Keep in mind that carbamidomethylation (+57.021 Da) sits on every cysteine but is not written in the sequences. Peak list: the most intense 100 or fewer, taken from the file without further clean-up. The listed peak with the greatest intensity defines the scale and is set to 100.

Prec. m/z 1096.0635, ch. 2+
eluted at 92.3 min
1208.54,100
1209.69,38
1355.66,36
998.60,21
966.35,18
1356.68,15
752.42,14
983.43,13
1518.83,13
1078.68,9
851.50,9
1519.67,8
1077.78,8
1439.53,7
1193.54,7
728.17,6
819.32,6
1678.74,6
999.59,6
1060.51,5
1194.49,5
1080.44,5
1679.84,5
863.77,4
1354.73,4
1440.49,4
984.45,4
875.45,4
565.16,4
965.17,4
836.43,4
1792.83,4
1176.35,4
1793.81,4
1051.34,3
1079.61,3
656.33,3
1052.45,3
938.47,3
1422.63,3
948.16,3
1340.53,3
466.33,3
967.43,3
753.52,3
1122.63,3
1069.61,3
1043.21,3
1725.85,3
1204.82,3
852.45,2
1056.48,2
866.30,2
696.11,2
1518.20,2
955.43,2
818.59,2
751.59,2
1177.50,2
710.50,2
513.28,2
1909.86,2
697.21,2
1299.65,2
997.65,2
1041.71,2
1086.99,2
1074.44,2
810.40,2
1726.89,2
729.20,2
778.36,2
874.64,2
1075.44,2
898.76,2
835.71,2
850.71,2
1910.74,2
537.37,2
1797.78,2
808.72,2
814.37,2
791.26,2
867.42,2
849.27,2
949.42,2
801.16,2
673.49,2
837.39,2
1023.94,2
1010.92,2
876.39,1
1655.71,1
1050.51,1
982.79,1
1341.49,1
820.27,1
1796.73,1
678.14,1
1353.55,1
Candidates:
- LGVENCYFPIFVSQAALEK(+6.02), probability 0.99
PTMs: a heavy SILAC label on K19 | Formula: C95[13C]6H153N23O29S | Calculated mass: 2190.1127 Da | Precursor error: -0.1 ppm | Share of listed intensity explained: 71% | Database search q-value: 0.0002 | Taxon: Mus musculus | Neutral mass: 2190.112 Da
Annotated peaks:
466.33,y4
752.42,y7
851.50,y8
998.60,y9
1208.54,y11
1355.66,y12
1518.83,y13
1678.74,y14
1792.83,y15
513.28,b5
836.43,b7
983.43,b8
1080.44,b9
1193.54,b10
1340.53,b11
1439.53,b12
1725.85,b15
1909.86,b17
656.33,b6-17
819.32,b7-17
966.35,b8-17
1422.63,b12-17
955.43,a8
753.52,y7 13C
820.27,b7-17 13C
837.39,b7 13C
852.45,y8 13C
967.43,b8-17 13C
984.45,b8 13C
999.59,y9 13C
1194.49,b10 13C
1209.69,y11 13C
1341.49,b11 13C
1356.68,y12 13C
1440.49,b12 13C
1519.67,y13 13C
1679.84,y14 13C
1726.89,b15 13C
1793.81,y15 13C
1910.74,b17 13C

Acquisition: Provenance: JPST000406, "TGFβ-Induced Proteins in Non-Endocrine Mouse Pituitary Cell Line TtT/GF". Species sampled: Mus musculus. Sample conditions: strain: TtT/GF; material: cultured cells; silac mix: vehicle (light) and SB431542 TGFβ receptor I inhibitor (heavy); fraction: fraction 4. Digestion enzyme: trypsin. MS used: LTQ Orbitrap. Fragment masses are of low resolution, good to about 0.5 m/z.